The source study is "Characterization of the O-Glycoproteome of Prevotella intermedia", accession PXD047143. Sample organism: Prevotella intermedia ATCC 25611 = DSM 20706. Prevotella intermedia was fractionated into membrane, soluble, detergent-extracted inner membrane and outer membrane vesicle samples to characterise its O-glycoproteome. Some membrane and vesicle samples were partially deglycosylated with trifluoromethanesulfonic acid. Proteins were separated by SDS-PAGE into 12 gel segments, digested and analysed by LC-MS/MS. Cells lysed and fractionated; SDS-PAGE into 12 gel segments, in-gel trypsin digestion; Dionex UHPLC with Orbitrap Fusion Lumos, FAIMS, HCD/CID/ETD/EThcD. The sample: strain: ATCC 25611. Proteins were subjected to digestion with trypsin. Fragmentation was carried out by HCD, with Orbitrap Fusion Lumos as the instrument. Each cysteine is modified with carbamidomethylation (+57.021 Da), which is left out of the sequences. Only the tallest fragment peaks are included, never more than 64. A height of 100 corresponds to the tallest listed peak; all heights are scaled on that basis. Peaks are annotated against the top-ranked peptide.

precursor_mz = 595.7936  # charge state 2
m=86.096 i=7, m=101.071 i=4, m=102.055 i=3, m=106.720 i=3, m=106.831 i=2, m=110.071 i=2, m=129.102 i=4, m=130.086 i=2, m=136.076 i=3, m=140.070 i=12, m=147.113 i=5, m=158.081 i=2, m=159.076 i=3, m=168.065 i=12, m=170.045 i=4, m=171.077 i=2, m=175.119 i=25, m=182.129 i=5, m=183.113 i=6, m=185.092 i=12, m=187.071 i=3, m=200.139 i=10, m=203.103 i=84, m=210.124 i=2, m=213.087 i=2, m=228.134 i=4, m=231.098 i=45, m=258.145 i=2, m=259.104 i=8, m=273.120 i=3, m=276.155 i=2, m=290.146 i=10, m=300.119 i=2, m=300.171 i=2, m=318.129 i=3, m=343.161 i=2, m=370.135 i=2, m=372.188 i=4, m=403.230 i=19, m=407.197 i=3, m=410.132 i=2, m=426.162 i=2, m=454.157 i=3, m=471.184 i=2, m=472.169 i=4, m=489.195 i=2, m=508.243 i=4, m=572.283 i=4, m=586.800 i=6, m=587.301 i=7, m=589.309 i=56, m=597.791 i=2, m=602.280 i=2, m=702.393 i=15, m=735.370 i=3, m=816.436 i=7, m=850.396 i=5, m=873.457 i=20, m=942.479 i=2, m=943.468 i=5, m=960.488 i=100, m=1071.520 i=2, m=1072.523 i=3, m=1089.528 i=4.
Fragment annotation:
  175.119 y1 +R
  290.146 y2 +D
  403.230 y3 +L
  589.309 y4 +W
  702.393 y5 +I
  816.436 y6 +N
  873.457 y7 +G
  960.488 y8 +S
  1089.528 y9 +E
  231.098 b2 +TE
  318.129 b3 +S
  489.195 b5 +GN
  602.280 b6 +I
  273.120 y2-NH3
  572.283 y4-NH3
  942.479 y8-H2O
  943.468 y8-NH3
  1071.520 y9-H2O
  213.087 b2-H2O
  300.119 b3-H2O
  471.184 b5-H2O
  472.169 b5-NH3
  203.103 a2
  200.139 internal NI-CO
  228.134 internal NI
  259.104 internal SGN
  300.171 internal IW
  372.188 internal SGNI
  86.096 imm. L/I
  102.055 imm. E
  1072.523 y9-H2O M+1
Candidate: TESGNIWLDR, probability 99%
Modified residues: none | Error: -0.1 ppm | Bonds covered: 9 of 9 | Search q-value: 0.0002 | Taxon: Prevotella intermedia | Observed mass: 1189.573 Da